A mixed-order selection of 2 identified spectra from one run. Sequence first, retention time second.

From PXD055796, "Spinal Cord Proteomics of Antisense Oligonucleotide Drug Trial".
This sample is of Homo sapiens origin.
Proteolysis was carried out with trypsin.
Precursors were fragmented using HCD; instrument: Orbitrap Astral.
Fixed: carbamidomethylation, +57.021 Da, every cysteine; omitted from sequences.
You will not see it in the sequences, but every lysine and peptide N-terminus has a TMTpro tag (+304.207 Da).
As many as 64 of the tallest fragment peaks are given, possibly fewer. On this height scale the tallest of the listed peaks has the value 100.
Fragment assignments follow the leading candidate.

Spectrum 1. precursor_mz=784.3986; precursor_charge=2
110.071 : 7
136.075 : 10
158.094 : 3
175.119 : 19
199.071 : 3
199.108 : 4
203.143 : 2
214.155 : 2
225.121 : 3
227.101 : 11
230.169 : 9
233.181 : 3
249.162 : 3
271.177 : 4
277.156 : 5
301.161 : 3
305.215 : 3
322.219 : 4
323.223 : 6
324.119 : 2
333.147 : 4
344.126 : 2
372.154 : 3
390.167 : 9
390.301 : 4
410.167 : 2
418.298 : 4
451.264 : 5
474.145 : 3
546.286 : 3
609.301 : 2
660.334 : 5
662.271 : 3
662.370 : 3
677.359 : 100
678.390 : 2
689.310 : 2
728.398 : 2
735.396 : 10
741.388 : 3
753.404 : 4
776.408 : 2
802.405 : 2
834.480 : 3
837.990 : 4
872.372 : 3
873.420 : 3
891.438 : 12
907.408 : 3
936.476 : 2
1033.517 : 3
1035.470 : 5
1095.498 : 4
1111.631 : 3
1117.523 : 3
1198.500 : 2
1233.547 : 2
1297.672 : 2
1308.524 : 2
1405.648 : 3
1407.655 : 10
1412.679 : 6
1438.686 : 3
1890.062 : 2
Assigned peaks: 136.08 = immonium Y; 158.09 = y1-NH3; 175.12 = y1; 199.11 = internal PE-CO; 227.10 = internal PE; 271.18 = y2-NH3; 305.22 = tag ion; 372.15 = internal PEY-H2O; 390.17 = internal PEY; 390.30 = a1; 418.30 = b1; 451.26 = y3; 474.15 = internal N(+0.98)END; 660.33 = y5-NH3; 662.37 = b3; 677.36 = y5; 776.41 = b4; 873.42 = b5-H2O; 891.44 = b5; 1035.47 = y8; 1117.52 = b7
ID: IN(+0.98)ENDPEYIR, 95%
tR = 4.2 min

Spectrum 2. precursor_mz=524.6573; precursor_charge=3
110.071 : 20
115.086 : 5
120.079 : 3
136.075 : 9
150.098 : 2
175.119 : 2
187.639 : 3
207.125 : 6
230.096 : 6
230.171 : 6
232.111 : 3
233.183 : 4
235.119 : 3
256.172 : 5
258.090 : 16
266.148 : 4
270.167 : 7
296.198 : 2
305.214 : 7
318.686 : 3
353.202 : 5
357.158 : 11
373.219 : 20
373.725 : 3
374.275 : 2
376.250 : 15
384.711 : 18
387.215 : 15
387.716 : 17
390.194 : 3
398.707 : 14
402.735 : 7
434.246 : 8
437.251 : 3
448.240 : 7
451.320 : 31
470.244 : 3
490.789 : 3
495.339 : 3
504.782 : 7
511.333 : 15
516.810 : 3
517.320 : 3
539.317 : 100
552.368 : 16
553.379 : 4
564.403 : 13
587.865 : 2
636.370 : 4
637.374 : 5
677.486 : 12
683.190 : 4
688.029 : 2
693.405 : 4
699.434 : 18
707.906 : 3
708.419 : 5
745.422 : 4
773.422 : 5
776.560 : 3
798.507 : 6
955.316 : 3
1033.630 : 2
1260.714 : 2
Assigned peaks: 110.07 = immonium H; 207.13 = internal HP-CO; 230.10 = internal PC-CO; 235.12 = internal HP; 258.09 = internal PC; 270.17 = b2++; 305.21 = tag ion; 357.16 = internal PCV; 374.28 = a1; 398.71 = b4++; 448.24 = b5++; 451.32 = y1; 470.24 = internal PCVL; 504.78 = b6++; 511.33 = a2; 517.32 = y6++; 539.32 = b2; 564.40 = y2; 636.37 = b3; 677.49 = y3; 776.56 = y4; 1033.63 = y6
ID: PHPCVLLK, 99%
tR = 4.6 min